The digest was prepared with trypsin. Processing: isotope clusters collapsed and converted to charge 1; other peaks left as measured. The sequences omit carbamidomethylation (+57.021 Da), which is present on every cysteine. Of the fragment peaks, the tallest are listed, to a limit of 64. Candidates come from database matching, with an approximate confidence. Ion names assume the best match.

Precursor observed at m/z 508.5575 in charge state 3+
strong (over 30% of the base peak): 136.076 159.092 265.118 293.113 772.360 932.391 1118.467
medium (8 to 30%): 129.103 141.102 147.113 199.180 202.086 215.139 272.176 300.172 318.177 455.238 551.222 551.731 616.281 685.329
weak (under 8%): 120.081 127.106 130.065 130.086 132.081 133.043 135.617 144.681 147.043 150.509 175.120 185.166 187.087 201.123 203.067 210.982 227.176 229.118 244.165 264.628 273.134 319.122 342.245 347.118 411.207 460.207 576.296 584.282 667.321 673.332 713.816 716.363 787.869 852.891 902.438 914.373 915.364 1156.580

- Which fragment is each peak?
  147.113 = y1 | 318.177 = y3 | 455.238 = y4 | 584.282 = y5 | 685.329 = y6 | 772.360 = y7 | 932.391 = y8 | 1118.467 = y9 | 616.281 = y10^2+ | 293.113 = b2 | 129.103 = y1-18 | 130.086 = y1-17 | 667.321 = y6-18 | 914.373 = y8-18 | 915.364 = y8-17 | 551.222 = y9-17^2+ | 265.118 = a2 | 272.176 = int(IW-28) | 300.172 = int(IW) | 319.122 = int(WC-28) | 347.118 = int(WC) | 133.043 = C(cam) immonium | 136.076 = Y immonium | 159.092 = W immonium

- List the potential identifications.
  YEIWCSTEHGNK
Reliability: 99%